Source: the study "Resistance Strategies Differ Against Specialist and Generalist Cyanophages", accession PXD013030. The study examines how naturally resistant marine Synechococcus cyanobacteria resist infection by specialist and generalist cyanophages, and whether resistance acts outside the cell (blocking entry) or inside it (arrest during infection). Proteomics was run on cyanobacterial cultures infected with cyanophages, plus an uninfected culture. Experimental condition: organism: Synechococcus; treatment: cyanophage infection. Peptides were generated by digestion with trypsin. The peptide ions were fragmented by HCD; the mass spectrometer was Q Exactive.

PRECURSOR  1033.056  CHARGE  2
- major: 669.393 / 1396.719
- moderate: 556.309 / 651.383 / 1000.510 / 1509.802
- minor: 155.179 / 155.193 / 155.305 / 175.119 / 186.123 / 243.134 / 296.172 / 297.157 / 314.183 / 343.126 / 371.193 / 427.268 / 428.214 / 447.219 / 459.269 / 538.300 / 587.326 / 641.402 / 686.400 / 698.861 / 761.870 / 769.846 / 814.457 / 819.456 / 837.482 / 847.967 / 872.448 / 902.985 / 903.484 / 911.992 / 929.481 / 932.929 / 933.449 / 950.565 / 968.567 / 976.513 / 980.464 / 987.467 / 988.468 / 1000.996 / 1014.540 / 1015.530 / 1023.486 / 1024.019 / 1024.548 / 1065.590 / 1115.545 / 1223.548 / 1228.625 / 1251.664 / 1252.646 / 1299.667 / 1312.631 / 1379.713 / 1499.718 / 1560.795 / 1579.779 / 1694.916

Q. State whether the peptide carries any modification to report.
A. Nope.

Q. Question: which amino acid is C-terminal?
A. Arginine, i.e. R.

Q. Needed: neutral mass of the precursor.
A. The neutral mass is 2064.097 Da, from (m/z − 1.00728) × 2.

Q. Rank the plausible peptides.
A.
- IEQGKLPALDADQVQANVR | secure

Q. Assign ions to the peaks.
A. 175.119 is y1 +R, 459.269 is y4 +ANV, 587.326 is y5 +Q, 686.400 is y6 +V, 814.457 is y7 +Q, 929.481 is y8 +D, 1000.510 is y9 +A, 1115.545 is y10 +D, 1228.625 is y11 +L, 1299.667 is y12 +A, 1396.719 is y13 +P, 698.861 is y13++, 1509.802 is y14 +L, 819.456 is y15++ +K, 1694.916 is y16 +G, 847.967 is y16++, 911.992 is y17++ +Q, 976.513 is y18++ +E, 243.134 is b2 +IE, 371.193 is b3 +Q, 428.214 is b4 +G, 556.309 is b5 +K, 669.393 is b6 +L, 837.482 is b8 +PA, 950.565 is b9 +L, 1065.590 is b10 +D, 1251.664 is b12 +AD, 1379.713 is b13 +Q, 902.985 is y17-H2O++, 903.484 is y17-NH3++, 538.300 is b5-H2O, 651.383 is b6-H2O, 641.402 is a6, 1024.548 is p-NH3++, 186.123 is int. GK, 314.183 is int. QGK, 427.268 is int. QGKL

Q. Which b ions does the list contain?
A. b2, b3, b4, b5, b6, b8, b9, b10, b12 and b13.

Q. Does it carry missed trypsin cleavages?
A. Missed cleavage count: 1; located after K5.